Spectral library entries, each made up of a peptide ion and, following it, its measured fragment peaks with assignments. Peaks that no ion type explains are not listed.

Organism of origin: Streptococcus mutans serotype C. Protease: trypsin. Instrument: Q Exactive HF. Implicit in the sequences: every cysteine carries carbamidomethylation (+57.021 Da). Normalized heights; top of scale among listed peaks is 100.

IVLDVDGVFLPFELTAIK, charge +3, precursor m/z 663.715
918.526 ... 100% = y8
213.160 ... 42% = b2
185.165 ... 38% = a2
374.171 ... 34% = int. PFE
821.471 ... 31% = y7
217.133 ... 27% = int. PF-CO
674.411 ... 15% = y6
272.123 ... 14% = int. VDG
441.270 ... 14% = b4
659.341 ... 13% = int. PFELTA
459.767 ... 12% = y8++
245.127 ... 11% = int. PF
328.186 ... 10% = int. VLD
712.385 ... 10% = b7
427.253 ... 9% = int. VLDV
487.256 ... 9% = int. LPFE
811.456 ... 8% = b8
432.283 ... 8% = y4
261.158 ... 8% = int. FL
147.113 ... 8% = y1
Conf.: 0.99

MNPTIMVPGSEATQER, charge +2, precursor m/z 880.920
974.454 ... 100% = y9
1204.566 ... 31% = y11
1073.517 ... 17% = y10
426.181 ... 12% = b4-H2O
181.097 ... 12% = int. PT-H2O
199.109 ... 12% = int. PT
294.182 ... 12% = int. PTI-H2O
246.091 ... 11% = b2
443.232 ... 9% = int. PTIM
169.134 ... 9% = int. VP-CO
171.113 ... 8% = int. PT-CO
312.192 ... 7% = int. PTI
1317.632 ... 7% = y12
539.266 ... 6% = b5-H2O
175.119 ... 6% = y1
197.128 ... 6% = int. VP
212.103 ... 5% = int. NP
604.308 ... 4% = y5
671.291 ... 3% = b6-NH3
877.404 ... 2% = y8
957.430 ... 2% = y9-NH3
688.320 ... 2% = b6
557.277 ... 2% = b5
1515.744 ... 2% = y14
542.302 ... 2% = int. PTIMV
229.065 ... 2% = b2-NH3
956.437 ... 2% = y9-H2O
1418.688 ... 2% = y13
Conf.: 0.99

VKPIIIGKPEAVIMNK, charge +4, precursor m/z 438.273
129.102 ... 100% = y1-H2O
901.481 ... 29% = y8
147.113 ... 21% = y1
211.144 ... 18% = b2-NH3
505.278 ... 16% = y4
392.195 ... 16% = y3
261.156 ... 15% = y2
397.210 ... 14% = int. PEAV
324.227 ... 13% = b6-NH3++
130.086 ... 13% = y1-NH3
298.140 ... 12% = int. PEA
451.245 ... 10% = y8++
339.239 ... 7% = int. KPI
244.129 ... 6% = y2-NH3
510.291 ... 6% = int. PEAVI
228.171 ... 6% = b2
675.381 ... 6% = y6
604.342 ... 5% = y5
421.278 ... 5% = b4-NH3
804.431 ... 5% = y7
Conf.: 0.99

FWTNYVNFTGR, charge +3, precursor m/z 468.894
594.297 ... 100% = y5
136.076 ... 95% = immonium Y
120.081 ... 54% = immonium F
159.091 ... 49% = immonium W
334.153 ... 47% = b2
577.272 ... 25% = y5-NH3
480.253 ... 16% = y4
333.187 ... 16% = y3
Conf.: 0.99